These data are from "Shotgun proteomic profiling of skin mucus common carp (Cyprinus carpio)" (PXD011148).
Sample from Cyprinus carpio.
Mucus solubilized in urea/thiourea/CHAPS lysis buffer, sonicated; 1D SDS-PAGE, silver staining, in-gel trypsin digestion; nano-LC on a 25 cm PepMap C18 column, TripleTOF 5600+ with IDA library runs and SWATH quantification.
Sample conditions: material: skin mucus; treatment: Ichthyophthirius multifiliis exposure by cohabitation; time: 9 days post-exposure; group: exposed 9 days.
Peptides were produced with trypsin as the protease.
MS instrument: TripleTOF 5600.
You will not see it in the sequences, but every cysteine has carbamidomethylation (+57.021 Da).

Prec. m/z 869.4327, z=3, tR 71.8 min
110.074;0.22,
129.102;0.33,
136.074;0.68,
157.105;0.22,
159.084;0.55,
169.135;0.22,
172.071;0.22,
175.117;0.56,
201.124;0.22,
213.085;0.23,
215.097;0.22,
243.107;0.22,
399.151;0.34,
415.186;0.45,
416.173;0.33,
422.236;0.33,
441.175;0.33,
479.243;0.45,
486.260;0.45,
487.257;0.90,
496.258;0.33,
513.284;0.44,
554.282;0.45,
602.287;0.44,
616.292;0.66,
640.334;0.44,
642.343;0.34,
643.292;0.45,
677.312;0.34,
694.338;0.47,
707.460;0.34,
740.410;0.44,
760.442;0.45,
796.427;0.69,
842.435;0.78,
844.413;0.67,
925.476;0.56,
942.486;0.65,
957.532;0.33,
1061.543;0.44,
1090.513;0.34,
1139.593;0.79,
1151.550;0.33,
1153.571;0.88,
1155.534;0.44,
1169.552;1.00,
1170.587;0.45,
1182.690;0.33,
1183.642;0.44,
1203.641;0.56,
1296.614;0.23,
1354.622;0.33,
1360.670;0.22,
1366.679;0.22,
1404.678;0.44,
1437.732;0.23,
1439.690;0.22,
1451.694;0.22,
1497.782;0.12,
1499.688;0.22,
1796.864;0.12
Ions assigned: 487.26 y(5); 616.29 y(6) +E; 844.41 y(8) +DI; 479.24 y(9)^2 +L; 1169.55 y(11) +PD; 1354.62 y(13) +NA; 642.34 b(6); 796.43 b(8) +GP; 925.48 b(9) +E; 1153.57 b(11) +ID; 1366.68 b(13) +VN; 1437.73 b(14) +A; 129.10 y(1)-H2O; 1151.55 y(11)-H2O; 554.28 internal PEIDV
ID: ADVDIKGPEIDVNAPDLDIEGPEGK (good)
Chemical formula: C112H180N28O43; Precursor mass error: +0.1 ppm; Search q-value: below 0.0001; Measured neutral mass: 2605.276 Da; Stretches of unproven order: A1-K6, G7-P8, I10-D11, P15-D16, D18-I19, G21-K25